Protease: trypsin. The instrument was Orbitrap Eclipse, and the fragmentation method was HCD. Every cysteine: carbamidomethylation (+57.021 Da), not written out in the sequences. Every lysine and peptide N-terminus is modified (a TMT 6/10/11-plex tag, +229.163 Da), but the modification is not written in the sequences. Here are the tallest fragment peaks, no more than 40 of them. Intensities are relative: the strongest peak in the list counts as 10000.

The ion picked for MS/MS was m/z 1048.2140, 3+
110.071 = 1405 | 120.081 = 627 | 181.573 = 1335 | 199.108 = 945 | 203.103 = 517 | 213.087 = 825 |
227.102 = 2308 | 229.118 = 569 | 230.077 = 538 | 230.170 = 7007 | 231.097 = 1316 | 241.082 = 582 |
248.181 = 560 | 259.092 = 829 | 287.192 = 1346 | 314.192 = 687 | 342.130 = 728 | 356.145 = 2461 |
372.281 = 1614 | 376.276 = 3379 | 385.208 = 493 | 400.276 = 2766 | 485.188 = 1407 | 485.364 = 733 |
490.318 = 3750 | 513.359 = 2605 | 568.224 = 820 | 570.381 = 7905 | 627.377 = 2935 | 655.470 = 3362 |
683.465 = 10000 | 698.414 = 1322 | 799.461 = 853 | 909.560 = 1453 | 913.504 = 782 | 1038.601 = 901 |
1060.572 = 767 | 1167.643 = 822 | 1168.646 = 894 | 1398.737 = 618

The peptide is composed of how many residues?
The peptide is 24 residues long.

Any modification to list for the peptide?
No.

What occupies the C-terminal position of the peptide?
K, lysine.

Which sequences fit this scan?
1. GLLGLPEEETELDNLTEFNTAHNK, probability 0.99

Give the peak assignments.
110.071 immonium H | 120.081 immonium F | 199.108 internal PE-28 | 203.103 internal ET-28 | 213.087 internal ET-18 | 227.102 internal PE | 229.118 internal LD | 230.077 internal DN | 230.170 tag ion | 231.097 internal ET | 241.082 internal EE-18 | 259.092 internal EE | 287.192 b(1) | 314.192 y(3)^2 | 356.145 internal PEE | 372.281 a(2) | 376.276 y(1) | 400.276 b(2) | 485.188 internal PEEE | 485.364 a(3) | 490.318 y(2) | 513.359 b(3) | 570.381 b(4) | 627.377 y(3) | 655.470 a(5) | 683.465 b(5) | 698.414 y(4) | 799.461 y(5) | 909.560 b(7) | 913.504 y(6) | 1038.601 b(8) | 1060.572 y(7) | 1167.643 b(9) | 1168.646 b(9)+i

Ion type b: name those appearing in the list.
b1, b2, b3, b4, b5, b7, b8 and b9.